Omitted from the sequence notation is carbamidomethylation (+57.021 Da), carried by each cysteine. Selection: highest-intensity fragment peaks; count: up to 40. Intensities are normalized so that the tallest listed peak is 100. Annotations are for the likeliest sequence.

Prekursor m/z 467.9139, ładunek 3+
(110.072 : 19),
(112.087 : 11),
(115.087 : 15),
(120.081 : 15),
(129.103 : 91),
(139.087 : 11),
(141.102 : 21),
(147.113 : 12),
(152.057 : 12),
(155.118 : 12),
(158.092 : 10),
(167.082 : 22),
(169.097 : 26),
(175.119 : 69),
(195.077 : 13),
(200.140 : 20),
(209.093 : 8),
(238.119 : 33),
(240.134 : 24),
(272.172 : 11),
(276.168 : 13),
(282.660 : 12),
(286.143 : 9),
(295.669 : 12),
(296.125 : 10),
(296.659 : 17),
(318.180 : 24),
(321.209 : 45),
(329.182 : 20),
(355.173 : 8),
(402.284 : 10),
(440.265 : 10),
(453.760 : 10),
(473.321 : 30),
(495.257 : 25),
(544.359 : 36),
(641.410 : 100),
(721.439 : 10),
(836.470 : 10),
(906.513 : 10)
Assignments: 175.119: y1 +R, 402.284: y3 +VK, 473.321: y4 +A, 544.359: y5 +A, 641.410: y6 +P, 321.209: y6^2+, 200.140: b2 +AK, 329.182: b3 +E, 158.092: y1-17, 495.257: b5-98, 296.659: b6-98^2+, 141.102: internal PA-28, 169.097: internal PA, 240.134: internal APA, 112.087: immonium R-17
Candidate: AKEPS[+79.9663]PAPAAVKR 99%
PTMs: phosphorylation on S5 | Molecular formula: C58H101N18O20P | Monoisotopic mass: 1400.7177 Da | Error: +1.5 ppm | Intensity explained: 53% | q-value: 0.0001 | Stretches of unproven order: A1-K2, P4-A7, V11-K12

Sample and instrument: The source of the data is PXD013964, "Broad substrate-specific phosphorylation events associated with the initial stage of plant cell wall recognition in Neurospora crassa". Sample: Neurospora crassa. Recorded for this sample: strain: FGSC 2489; genotype: wild type; medium: Vogel's salts, pre-grown on 2% sucrose; treatment: D-glucose; dose: 2 mM; time: 2 minute; extract: IMAC phosphopeptide enrichment. Protein cleavage by trypsin. Which instrument? Q Exactive.